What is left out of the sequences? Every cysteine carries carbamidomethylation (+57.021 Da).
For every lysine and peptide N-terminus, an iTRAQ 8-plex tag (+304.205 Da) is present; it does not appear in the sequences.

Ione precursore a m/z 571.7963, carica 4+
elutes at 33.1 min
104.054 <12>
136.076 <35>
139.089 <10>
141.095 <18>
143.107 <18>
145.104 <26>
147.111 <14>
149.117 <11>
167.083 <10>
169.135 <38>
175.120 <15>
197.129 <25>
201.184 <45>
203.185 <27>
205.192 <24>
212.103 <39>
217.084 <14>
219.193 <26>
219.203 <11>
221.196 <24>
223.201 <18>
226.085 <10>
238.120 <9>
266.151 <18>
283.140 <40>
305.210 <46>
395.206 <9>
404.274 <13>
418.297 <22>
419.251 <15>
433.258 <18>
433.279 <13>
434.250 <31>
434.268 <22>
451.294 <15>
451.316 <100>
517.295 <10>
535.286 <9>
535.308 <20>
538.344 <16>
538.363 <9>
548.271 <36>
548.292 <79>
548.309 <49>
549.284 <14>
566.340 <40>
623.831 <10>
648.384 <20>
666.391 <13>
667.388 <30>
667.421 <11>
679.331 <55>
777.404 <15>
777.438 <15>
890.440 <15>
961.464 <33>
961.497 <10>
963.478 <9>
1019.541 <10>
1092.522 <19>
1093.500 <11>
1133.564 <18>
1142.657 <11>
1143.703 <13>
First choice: QDMPNAMPVSELTDK, almost certain, 99%
Modified residues: only the fixed ones | Formula: C83[13C]14H162N24[15N]2O32S2 | Calculated mass: 2283.1700 Da | Precursor error: -6.1 ppm | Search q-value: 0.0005 | Taxon: Felis catus
Explained peaks:
104.054 <12> (immonium M)
136.076 <35> (?)
139.089 <10> (?)
141.095 <18> (?)
143.107 <18> (?)
145.104 <26> (?)
147.111 <14> (?)
149.117 <11> (?)
167.083 <10> (?)
169.135 <38> (?)
175.120 <15> (?)
197.129 <25> (?)
201.184 <45> (?)
203.185 <27> (?)
205.192 <24> (?)
212.103 <39> (?)
217.084 <14> (?)
219.193 <26> (?)
219.203 <11> (?)
221.196 <24> (?)
223.201 <18> (?)
226.085 <10> (?)
238.120 <9> (?)
266.151 <18> (?)
283.140 <40> (int. PNA)
305.210 <46> (tag ion)
395.206 <9> (?)
404.274 <13> (?)
418.297 <22> (?)
419.251 <15> (?)
433.258 <18> (?)
433.279 <13> (b_1)
434.250 <31> (?)
434.268 <22> (?)
451.294 <15> (?)
451.316 <100> (y_1)
517.295 <10> (?)
535.286 <9> (?)
535.308 <20> (?)
538.344 <16> (?)
538.363 <9> (?)
548.271 <36> (?)
548.292 <79> (b_2)
548.309 <49> (y_7²⁺)
549.284 <14> (?)
566.340 <40> (y_2)
623.831 <10> (?)
648.384 <20> (?)
666.391 <13> (?)
667.388 <30> (y_3)
667.421 <11> (?)
679.331 <55> (b_3)
777.404 <15> (?)
777.438 <15> (?)
890.440 <15> (b_5)
961.464 <33> (b_6)
961.497 <10> (?)
963.478 <9> (?)
1019.541 <10> (?)
1092.522 <19> (b_7)
1093.500 <11> (?)
1133.564 <18> (?)
1142.657 <11> (?)
1143.703 <13> (?)

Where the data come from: Sample origin: Felis catus. Sample details: time: 7 days post-infection. Proteins were proteolysed with trypsin. These spectra were measured on TripleTOF 5600.